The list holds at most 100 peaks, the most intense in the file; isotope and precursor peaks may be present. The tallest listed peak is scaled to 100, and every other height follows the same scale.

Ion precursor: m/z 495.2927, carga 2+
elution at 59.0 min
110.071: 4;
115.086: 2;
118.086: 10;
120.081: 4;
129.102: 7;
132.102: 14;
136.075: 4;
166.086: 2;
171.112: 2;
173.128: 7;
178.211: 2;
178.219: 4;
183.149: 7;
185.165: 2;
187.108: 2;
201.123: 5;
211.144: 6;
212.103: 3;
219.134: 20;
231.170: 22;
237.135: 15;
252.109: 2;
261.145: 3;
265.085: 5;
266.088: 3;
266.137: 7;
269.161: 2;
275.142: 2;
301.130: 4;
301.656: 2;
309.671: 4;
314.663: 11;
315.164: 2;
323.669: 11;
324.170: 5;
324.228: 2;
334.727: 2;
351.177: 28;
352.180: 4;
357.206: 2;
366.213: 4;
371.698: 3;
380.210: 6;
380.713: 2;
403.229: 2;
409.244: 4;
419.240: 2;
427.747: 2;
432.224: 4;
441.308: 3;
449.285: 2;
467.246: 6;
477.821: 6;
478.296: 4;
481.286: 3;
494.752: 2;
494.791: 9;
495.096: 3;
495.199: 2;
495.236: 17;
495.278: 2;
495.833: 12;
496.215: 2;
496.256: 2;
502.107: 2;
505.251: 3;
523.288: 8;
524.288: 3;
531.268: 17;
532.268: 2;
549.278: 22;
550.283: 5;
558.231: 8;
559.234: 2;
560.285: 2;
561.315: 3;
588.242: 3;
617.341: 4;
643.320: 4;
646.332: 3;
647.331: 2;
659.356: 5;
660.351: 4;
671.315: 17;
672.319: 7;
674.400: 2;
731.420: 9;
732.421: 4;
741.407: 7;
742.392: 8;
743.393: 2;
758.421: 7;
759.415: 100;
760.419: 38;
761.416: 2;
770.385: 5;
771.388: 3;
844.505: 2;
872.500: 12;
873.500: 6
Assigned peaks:
* 118.086 = y1 +V
* 231.170 = y2 +I
* 441.308 = y4 +PL
* 237.135 = b2 +VH
* 351.177 = b3 +N
* 549.278 = b5 +PT
* 275.142 = b5(2+)
* 646.332 = b6 +P
* 323.669 = b6(2+)
* 759.415 = b7 +L
* 380.210 = b7(2+)
* 872.500 = b8 +I
* 531.268 = b5-H2O
* 266.137 = b5-H2O(2+)
* 314.663 = b6-H2O(2+)
* 741.407 = b7-H2O
* 742.392 = b7-NH3
* 371.698 = b7-NH3(2+)
* 427.747 = b8-H2O(2+)
* 731.420 = a7
* 844.505 = a8
* 183.149 = internal-PL-CO
* 211.144 = internal-PL
* 212.103 = internal-NP
* 252.109 = internal-HN
* 324.228 = internal-PLI
* 409.244 = internal-PTPL
* 110.071 = imm. H
* 315.164 = b6-H2O(2+) iso1
* 324.170 = b6(2+) iso1
* 352.180 = b3 iso1
* 380.713 = b7(2+) iso1
* 532.268 = b5-H2O iso1
* 550.283 = b5 iso1
* 647.331 = b6 iso1
* 732.421 = a7 iso1
* 743.393 = b7-NH3 iso1
* 760.419 = b7 iso1
* 761.416 = b7 iso2
* 873.500 = b8 iso1
Assignment: VHNPTPLIV
Confidence in the match: very high, 99%
Mods: none | Calculated mass: 988.5706 Da | Precursor mass error: +0.3 ppm | Explained intensity: 59% | Cleavages seen: 6 of 8 | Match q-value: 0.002 | Protein match: Integrin alpha-X (ITGAX, P20702) | Taxon: Homo sapiens | Order not shown by the fragments: V1-H2, P4-T5

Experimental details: This one is from Homo sapiens. The sample: extract: HLA-I bound peptides (immunoprecipitation). Keep in mind that nobody digested this sample with a protease before measuring it. The peptide ions were fragmented by HCD; the mass spectrometer was Orbitrap Fusion Lumos.